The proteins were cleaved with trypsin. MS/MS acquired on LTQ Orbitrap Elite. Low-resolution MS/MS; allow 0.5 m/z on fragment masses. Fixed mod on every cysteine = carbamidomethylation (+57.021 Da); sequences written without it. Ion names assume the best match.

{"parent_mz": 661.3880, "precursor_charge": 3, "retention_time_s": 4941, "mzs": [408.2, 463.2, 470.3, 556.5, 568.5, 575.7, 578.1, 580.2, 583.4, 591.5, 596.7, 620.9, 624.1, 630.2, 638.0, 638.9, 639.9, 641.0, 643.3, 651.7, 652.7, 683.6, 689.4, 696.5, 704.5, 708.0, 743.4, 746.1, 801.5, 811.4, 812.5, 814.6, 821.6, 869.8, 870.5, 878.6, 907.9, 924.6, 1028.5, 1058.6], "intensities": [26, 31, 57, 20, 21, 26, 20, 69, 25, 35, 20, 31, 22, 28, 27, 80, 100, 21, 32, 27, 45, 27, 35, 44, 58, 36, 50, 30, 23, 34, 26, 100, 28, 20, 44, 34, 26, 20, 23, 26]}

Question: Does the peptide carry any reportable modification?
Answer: No.

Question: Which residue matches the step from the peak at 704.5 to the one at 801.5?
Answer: Peak-to-peak difference 97.0; matches proline (P), residue mass 97.1.

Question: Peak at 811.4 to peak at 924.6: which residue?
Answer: The match is leucine or isoleucine (L/I): gap 113.2, residue mass 113.1.

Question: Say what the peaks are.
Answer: {"639.9": "y12²⁺", "814.6": "y15²⁺", "704.5": "b6", "743.4": "b13²⁺", "696.5": "y13²⁺", "870.5": "b16²⁺", "708.0": "b12²⁺", "591.5": "b5 or y11²⁺", "811.4": "y8", "878.6": "y16²⁺", "463.2": "y9²⁺", "746.1": "y14²⁺", "821.6": "b15²⁺", "683.6": "y7", "1058.6": "b9", "801.5": "b7", "624.1": "y17³⁺", "568.5": "y6", "924.6": "y9"}

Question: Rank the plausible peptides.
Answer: {"IIQHVLPEKLQDAVGPPK": "confident"}

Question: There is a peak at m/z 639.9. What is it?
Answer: The annotation at m/z 639.9 is y12²⁺, which stands for the last 12 residues (PEKLQDAVGPPK), charge 2+.

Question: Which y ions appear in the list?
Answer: y6, y7, y8, y9, y12, y13, y14, y15, y16 and y17.

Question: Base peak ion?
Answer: At m/z 639.9 the ion is y12²⁺, which denotes the last 12 residues (PEKLQDAVGPPK), charge 2+.